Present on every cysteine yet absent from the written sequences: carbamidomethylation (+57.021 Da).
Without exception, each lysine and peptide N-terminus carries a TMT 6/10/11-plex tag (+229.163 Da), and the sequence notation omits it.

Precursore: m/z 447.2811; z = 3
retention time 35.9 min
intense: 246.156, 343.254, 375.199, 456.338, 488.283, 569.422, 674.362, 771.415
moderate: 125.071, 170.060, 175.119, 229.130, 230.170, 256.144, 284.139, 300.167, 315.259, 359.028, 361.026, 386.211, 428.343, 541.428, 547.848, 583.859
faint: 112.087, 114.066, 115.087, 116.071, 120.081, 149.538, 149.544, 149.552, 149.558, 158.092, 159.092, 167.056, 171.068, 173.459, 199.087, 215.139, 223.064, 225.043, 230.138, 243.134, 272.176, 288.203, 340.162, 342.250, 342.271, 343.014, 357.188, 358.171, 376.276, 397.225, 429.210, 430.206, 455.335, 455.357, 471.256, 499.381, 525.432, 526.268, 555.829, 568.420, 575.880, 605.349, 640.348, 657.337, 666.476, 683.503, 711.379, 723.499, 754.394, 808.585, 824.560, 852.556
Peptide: LLLPWLEAR
How sure: 99%
Modified residues: only the fixed ones
Calculated monoisotopic mass: 1338.8226 Da
Mass error: -0.9 ppm
Matched intensity: 78%
Bond coverage: 8 of 8
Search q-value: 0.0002
Protein match: Clathrin heavy chain 1 (CLTC, Q00610)
Protein positions: 857-865
Organism: Homo sapiens
Order taken from the database: none
Interpreted peaks: 456.338 = b2 | 569.422 = b3 | 488.283 = y4 | 343.254 = b1 | 674.362 = y5 | 246.156 = y2 | 771.415 = y6 | 375.199 = y3 | 175.119 = y1 | 284.139 = int(PW) | 230.170 = cleaved tag | 428.343 = a2 | 315.259 = a1 | 256.144 = int(PW-CO) | 541.428 = a3 | 229.130 = y2-NH3 | 386.211 = y6++ | 159.092 = Imm-W | 158.092 = y1-NH3 | 852.556 = b5 | 471.256 = y4-NH3 | 824.560 = a5 | 357.188 = y3-H2O | 243.134 = int(LE) | 429.210 = int(WLE) | 657.337 = y5-NH3 | 358.171 = y3-NH3 | 666.476 = b4 | 397.225 = int(LPW) | 215.139 = int(LE-CO) | 526.268 = int(PWLE) | 112.087 = Imm-R-NH3 | 754.394 = y6-NH3

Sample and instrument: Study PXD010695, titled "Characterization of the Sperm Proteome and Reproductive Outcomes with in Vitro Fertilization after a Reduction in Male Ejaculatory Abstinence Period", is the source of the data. The sample derives from Homo sapiens. The enzyme used for digestion was trypsin. MS instrument: Orbitrap Fusion | fragmentation: HCD.